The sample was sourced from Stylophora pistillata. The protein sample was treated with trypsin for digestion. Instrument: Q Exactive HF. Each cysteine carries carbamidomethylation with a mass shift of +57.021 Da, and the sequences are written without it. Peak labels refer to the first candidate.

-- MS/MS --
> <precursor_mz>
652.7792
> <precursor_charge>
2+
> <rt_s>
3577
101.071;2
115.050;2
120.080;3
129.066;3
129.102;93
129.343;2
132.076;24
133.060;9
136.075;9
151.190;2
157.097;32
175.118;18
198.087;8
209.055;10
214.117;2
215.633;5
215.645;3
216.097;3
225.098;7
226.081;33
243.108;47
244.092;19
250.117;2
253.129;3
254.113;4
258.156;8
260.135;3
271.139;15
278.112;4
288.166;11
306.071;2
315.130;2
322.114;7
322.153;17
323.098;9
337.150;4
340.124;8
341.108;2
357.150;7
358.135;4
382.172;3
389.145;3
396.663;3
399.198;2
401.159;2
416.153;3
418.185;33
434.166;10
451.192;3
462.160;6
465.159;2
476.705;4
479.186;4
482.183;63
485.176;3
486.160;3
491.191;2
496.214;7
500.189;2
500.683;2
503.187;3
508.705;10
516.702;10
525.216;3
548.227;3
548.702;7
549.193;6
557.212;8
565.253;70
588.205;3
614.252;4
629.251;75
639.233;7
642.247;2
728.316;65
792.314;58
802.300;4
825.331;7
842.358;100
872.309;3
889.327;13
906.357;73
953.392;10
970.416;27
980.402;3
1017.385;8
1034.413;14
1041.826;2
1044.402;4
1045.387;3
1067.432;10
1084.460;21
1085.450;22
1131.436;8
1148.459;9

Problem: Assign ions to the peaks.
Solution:
175.118: y1+
322.153: y2+
482.183: y3+
629.251: y4+
792.314: y5+
396.663: y5++
906.357: y6+
1034.413: y7+
1148.459: y8+
157.097: b2+
271.139: b3+
399.198: b4+
258.156: y2-CH4SO+
418.185: y3-CH4SO+
465.159: y3-NH3+
565.253: y4-CH4SO+
728.316: y5-CH4SO+
842.358: y6-CH4SO+
889.327: y6-NH3+
970.416: y7-CH4SO+
1017.385: y7-NH3+
1084.460: y8-CH4SO+
1131.436: y8-NH3+
253.129: b3-H2O+
254.113: b3-NH3+
382.172: b4-NH3+
496.214: b5-NH3+
129.102: a2+
214.117: VN internal
243.108: NQ internal
250.117: NY-CO internal
278.112: NY internal
357.150: NQN internal
101.071: immonium Q
120.080: immonium F
136.075: immonium Y

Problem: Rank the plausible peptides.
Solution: GVNQNYFCM(+15.99)R
Match probability: 0.99
Not ruled out: nothing close

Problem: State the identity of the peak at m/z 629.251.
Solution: The identity of the m/z 629.251 peak is y4+: the last 4 residues (FCMR), charge 1+.

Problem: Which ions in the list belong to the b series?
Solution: b2, b3 and b4.